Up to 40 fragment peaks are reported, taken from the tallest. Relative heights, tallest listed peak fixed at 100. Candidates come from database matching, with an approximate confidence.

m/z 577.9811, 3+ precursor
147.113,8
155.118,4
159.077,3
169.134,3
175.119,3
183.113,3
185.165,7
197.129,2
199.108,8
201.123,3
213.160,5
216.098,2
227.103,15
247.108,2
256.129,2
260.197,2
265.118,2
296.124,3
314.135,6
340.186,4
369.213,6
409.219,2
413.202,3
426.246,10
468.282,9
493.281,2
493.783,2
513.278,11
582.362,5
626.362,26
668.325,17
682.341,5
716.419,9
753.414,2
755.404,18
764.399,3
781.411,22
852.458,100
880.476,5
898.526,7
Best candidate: VPSEPSALVPELSPGPR (confident, 99%)
Theoretical neutral mass: 1730.9203 Da; Organism: Mus musculus; Neutral mass: 1730.921 Da; Order taken from the database: V1-P2, S3-E4, P5-A7, P14-P16
Identified fragments: y_1 175.12 | y_4 426.25 | y_5 513.28 | y_6 626.36 | y_7 755.40 | y_8 852.46 | b_2 197.13 | b_4 413.20 | b_7 668.33 | b_8 781.41 | b_9 880.48 | y_4-17 409.22 | a_2 169.13 | a_8 753.41 | int. SA 159.08 | int. LS-18 183.11 | int. LV-28 185.17 | int. EP-28 199.11 | int. LS 201.12 | int. LV 213.16 | int. EP 227.10 | int. PSA 256.13 | int. PSE-18 296.12 | int. PSE 314.14 | int. PEL 340.19 | int. PSAL 369.21 | int. PSALV 468.28

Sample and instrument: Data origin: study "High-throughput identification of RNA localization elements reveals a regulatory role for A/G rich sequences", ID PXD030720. Taxonomy: Mus musculus. The study identifies RNA sequence elements in mouse 3′ UTRs that direct transcripts to neurites, using a massively parallel reporter assay in neuronal cell lines. Proteins binding the identified localization elements were found by pull-down with desthiobiotinylated RNA probes from lysates of differentiated CAD or N2a cells, followed by LC-MS/MS. Recorded for this sample: material: RNA pull-down eluate from differentiated neuronal cell lysate; extract: desthiobiotinylated RNA affinity purification. Proteins were digested with trypsin. Data were collected on Q Exactive HF. Multiply charged fragments may be listed at their singly charged m/z, since the data were charge-deconvoluted.